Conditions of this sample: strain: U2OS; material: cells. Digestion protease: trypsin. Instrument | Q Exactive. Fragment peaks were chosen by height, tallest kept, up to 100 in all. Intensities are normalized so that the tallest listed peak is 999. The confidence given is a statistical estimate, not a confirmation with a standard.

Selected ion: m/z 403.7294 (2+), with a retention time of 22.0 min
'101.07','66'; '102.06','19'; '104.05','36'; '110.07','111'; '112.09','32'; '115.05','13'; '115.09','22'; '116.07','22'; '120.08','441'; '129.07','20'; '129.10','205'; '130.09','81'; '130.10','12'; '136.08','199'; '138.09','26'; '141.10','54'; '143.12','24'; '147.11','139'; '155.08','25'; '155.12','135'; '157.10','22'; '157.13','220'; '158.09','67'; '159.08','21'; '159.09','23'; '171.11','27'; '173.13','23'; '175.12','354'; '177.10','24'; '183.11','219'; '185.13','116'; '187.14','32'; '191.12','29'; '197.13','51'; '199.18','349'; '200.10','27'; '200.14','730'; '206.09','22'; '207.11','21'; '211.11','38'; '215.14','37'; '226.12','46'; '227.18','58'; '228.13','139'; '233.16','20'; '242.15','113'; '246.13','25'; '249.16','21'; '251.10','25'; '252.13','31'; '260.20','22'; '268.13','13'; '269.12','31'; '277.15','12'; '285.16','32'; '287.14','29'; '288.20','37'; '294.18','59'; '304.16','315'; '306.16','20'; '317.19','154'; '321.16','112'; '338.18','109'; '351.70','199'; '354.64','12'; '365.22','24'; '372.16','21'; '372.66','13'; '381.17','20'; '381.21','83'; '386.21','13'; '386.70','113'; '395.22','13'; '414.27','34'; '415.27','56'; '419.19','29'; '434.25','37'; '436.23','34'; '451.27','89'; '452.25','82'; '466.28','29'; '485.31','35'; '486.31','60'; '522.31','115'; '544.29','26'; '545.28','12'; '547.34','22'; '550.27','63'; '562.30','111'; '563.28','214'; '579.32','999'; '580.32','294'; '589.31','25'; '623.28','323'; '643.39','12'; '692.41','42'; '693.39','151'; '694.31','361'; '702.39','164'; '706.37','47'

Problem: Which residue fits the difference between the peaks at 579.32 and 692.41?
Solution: The step is 113.09; leucine or isoleucine (L/I) has residue mass 113.08 and matches it.

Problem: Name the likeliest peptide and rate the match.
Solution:
1. NLGALYR, probability 99%

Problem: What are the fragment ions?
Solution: 175.12 -> y1; 338.18 -> y2; 451.27 -> y3; 522.31 -> y4; 579.32 -> y5; 692.41 -> y6; 228.13 -> b2; 285.16 -> b3; 158.09 -> y1-NH3; 321.16 -> y2-NH3; 434.25 -> y3-NH3; 562.30 -> y5-NH3; 211.11 -> b2-NH3; 268.13 -> b3-NH3; 452.25 -> b5-NH3; 200.14 -> a2; 395.22 -> precursor-NH3^2+; 112.09 -> imm(R-NH3); 136.08 -> imm(Y)
Probably mixed in: IAGFDER/2 at m/z 404.20, with 185.13 -> b2; 242.15 -> b3; 304.16 -> y2; 419.19 -> y3; 623.28 -> y5; 694.31 -> y6